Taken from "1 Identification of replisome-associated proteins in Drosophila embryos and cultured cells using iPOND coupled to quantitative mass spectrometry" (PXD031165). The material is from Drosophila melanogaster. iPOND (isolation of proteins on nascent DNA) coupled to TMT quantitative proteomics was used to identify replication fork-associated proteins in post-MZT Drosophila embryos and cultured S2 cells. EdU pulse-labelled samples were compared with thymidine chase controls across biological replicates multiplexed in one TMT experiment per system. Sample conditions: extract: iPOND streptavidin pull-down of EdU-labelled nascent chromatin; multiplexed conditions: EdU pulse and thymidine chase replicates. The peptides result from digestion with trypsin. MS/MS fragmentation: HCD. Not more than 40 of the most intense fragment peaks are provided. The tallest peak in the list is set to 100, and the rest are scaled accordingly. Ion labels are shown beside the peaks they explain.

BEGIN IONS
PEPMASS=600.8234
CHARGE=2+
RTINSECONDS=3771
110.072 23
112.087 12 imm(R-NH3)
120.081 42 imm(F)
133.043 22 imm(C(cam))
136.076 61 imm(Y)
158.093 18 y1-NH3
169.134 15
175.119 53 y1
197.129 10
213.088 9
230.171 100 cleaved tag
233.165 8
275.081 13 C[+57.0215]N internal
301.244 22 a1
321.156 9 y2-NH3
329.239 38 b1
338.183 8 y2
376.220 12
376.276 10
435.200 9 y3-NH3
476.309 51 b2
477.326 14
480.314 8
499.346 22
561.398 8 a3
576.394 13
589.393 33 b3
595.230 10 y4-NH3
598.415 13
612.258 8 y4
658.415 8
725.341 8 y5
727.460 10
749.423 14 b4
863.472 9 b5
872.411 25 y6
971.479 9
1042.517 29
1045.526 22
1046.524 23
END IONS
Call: [+229.1629]-VFIC[+57.0215]NYR - 99%
Mods: a TMT 6/10/11-plex tag on the N-terminus and carbamidomethylation on C4
Chemical formula: C52[13C]4H86N13[15N]O13S
Mass error: -0.1 ppm
Intensity explained: 69%
From protein: LD24657p (DmP29, Q9W0X3)
Protein positions: 226-232
Protein's organism: Drosophila melanogaster